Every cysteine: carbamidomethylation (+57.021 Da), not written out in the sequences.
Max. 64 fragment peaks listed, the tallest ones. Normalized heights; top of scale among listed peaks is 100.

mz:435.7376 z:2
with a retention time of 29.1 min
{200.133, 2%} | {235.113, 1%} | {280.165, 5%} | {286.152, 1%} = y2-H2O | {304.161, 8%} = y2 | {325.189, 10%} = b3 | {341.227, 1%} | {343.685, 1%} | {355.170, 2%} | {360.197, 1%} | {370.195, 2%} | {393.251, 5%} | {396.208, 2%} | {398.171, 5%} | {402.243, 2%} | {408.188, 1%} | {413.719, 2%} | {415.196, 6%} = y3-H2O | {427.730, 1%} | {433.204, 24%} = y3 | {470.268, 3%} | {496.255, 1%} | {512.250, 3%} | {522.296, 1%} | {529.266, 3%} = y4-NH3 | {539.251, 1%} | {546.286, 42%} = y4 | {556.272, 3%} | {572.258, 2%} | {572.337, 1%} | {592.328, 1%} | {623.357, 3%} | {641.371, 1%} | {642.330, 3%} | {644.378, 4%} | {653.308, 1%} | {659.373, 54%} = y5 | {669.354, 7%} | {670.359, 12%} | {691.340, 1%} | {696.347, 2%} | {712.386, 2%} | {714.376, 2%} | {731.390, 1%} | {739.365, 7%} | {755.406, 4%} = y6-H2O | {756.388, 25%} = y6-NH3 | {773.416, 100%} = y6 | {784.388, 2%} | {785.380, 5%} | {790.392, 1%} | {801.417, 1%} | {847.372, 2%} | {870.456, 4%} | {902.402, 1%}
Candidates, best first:
* PNIIEER	secure, 99%
Modifications: none
Chemical formula: C37H63N11O13
Cleavages seen: 5 of 6
Organism: Flavobacterium johnsoniae
Specificity: one end was not made by the enzyme
Order taken from the database: E6-R7

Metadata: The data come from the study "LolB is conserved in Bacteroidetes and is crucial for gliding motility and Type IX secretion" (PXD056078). Taxon: Flavobacterium johnsoniae. Digestion protease: trypsin. The peptides were measured on timsTOF Pro.